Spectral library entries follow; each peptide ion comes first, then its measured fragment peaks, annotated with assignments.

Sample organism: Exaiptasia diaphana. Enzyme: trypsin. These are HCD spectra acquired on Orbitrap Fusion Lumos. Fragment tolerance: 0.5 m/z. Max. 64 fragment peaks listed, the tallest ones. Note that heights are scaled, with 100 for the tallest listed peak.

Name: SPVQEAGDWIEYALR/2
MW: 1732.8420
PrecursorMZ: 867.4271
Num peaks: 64
120.2 100
129.2 37
143.2 26
157.2 33 a2 or y1-H2O
159.1 30 W immonium
175.1 39 y1
177.1 43
185.2 51 b2
187.2 50
201.2 69
215.2 30
227.1 24
228.2 40
229.2 51
245.2 37
248.2 28
267.2 36
270.2 47 y2-H2O
284.2 35 b3
295.2 28
316.2 36
325.2 24
342.2 31
366.2 33
412.2 28 b4
451.3 38
463.3 32
479.3 86
480.3 62
488.3 26
522.4 26 y4
617.3 39
618.4 25
626.4 25
651.4 38 y5
732.4 82
733.3 69
734.3 27
745.4 30
746.5 33
748.4 53
749.4 51
764.5 31 y6
773.4 48
774.4 59
835.4 25
896.5 38
926.8 33
950.5 53 y7
959.4 29
960.4 35
966.5 24
967.5 30
1081.6 34
1122.6 68 y9
1123.7 32 y9 13C
1193.6 76 y10
1194.6 50 y10 13C
1210.6 42
1211.6 76
1212.6 45
1322.6 52 y11
1323.7 31 y11 13C
1450.8 28 y12
Reliability: very high, 99%

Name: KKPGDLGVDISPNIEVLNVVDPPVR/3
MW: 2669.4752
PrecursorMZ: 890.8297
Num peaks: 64
120.2 11
129.2 18 b2++
136.1 13
175.2 11 y1
201.2 7
212.2 10
216.1 9
242.2 6
243.2 7
258.2 7
299.2 13
300.2 6
325.2 7
326.2 7
412.3 8
451.2 7 y4-NH3
454.3 7
468.4 100 y4
469.3 27 y4 13C
470.3 7
583.4 8 y5
653.4 7
654.4 13
655.4 7
661.7 14 b13++
682.4 13 y6
716.4 11
717.6 12
718.5 7
753.4 8
767.5 6
781.5 9 y7
782.7 18 b15++
783.6 9
810.4 8
811.6 9
831.8 8 b16++
832.5 7
880.5 9
881.5 11
882.6 10
888.6 6 b17++
895.5 18 y8
896.5 13 y8 13C
910.5 7 b9
946.4 7
993.6 8
994.7 10
995.7 10
1001.8 7
1008.6 14 y9
1009.6 12
1023.6 8 b10
1024.6 7
1106.6 7
1107.7 14 y10
1108.7 11 y10 13C
1110.6 12 b11
1111.6 7 b11 13C
1236.8 8 y11
1237.8 7 y11 13C
1245.6 6
1360.8 9
1361.7 7
Reliability: very high, 99%

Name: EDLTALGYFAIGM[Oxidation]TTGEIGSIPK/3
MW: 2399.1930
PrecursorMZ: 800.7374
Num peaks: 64
120.1 77 F immonium
129.2 26 y1-H2O
130.1 18
136.1 22 Y immonium
147.1 19 y1
159.1 21
183.2 24
185.1 18
187.1 18
199.2 16
200.1 31
201.1 25
216.2 16
226.1 16 y2-H2O
227.2 21 y2-NH3 or b2-H2O
228.2 23
242.2 16
244.2 68 y2
245.2 28
277.2 18
300.2 24
301.1 16
330.2 16 a3
345.3 17
356.2 26
357.2 18
358.3 18 b3
382.3 18
383.2 24
399.3 24
423.3 16
439.3 17
440.3 17
441.3 22 b4-H2O
459.3 17 b4
494.3 21
501.4 21 y5
511.3 100
512.3 45
545.3 16
576.4 17
582.3 23
614.4 18 y6
643.3 16 b6
682.4 16 b7-H2O
700.4 19 b7
707.5 17
718.4 16
768.4 22
769.4 17
783.4 27 y8-NH3
881.5 21
895.5 23
901.5 19 y9
913.6 25
926.5 18
1002.5 23 y10
1011.6 34
1026.7 32
1027.7 18
1125.7 18
1143.7 22
1154.6 18
1206.7 26 y12
Reliability: very high, 99%

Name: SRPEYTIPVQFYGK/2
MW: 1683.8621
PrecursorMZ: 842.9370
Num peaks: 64
120.1 25 F immonium
129.2 47 y1-H2O
130.1 18
136.1 34 Y immonium
147.2 21 y1
169.1 12
175.1 16
185.1 10
186.1 16 y2-H2O
187.2 10
197.2 12
199.2 10
200.2 10
204.2 56 y2
214.2 12
216.1 9 a2
226.2 10 b2-H2O
227.2 31 b2-NH3
244.2 26 b2
276.2 9
283.2 11
325.3 39
367.3 45 y3
368.2 11 y3 13C
415.4 12
470.3 11 b4
472.6 26
514.3 29 y4
515.3 10 y4 13C
586.4 11 b10++
607.3 10
625.3 13 y5-NH3
642.4 11 y5
690.3 11
716.5 10
734.4 26 b6
742.5 11
803.5 16
819.5 37
820.6 18
825.5 12
833.7 9
834.7 10
838.5 47 y7
839.5 16 y7 13C
847.5 100 b7
848.5 34 b7 13C
1015.6 29 a9
1016.7 12
1043.6 46 b9
1044.6 19 b9 13C
1046.6 16
1060.8 11
1143.7 20 a10
1144.6 11
1159.7 10
1171.6 53 b10
1172.7 30 b10 13C
1290.7 34
1291.8 20
1318.7 23 b11
1319.7 15 b11 13C
1453.9 14
1454.9 12
Reliability: very high, 99%